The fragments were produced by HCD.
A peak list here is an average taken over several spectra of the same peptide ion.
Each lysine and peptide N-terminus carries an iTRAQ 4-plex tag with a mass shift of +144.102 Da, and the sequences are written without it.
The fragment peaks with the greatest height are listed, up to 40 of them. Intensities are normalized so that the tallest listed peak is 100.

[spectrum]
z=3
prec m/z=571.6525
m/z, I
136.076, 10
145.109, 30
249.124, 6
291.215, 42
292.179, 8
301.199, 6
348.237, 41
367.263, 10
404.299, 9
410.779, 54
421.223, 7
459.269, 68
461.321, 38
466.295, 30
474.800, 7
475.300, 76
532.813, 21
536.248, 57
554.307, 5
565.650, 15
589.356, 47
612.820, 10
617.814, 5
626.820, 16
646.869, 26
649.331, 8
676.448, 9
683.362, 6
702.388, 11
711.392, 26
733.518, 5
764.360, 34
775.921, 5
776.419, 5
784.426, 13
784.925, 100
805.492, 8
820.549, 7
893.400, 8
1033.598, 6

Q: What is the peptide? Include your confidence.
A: FEDIDESKLGK
Confidence in the match: high, 99%
Could also be: n/a

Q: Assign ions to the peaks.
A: 291.215 [y1], 348.237 [y2], 461.321 [y3], 733.518 [y4], 367.263 [y4(2+)], 820.549 [y5], 410.779 [y5(2+)], 475.300 [y6(2+)], 532.813 [y7(2+)], 589.356 [y8(2+)], 646.869 [y9(2+)], 711.392 [y10(2+)], 292.179 [b1], 421.223 [b2], 536.248 [b3], 649.331 [b4], 764.360 [b5], 893.400 [b6], 626.820 [b8(2+)], 683.362 [b9(2+)], 466.295 [y6-H2O(2+)], 702.388 [y10-H2O(2+)], 617.814 [b8-H2O(2+)], 565.650 [precursor-H2O(3+)], 145.109 [intact tag]

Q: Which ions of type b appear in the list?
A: b1, b2, b3, b4, b5, b6, b8 and b9.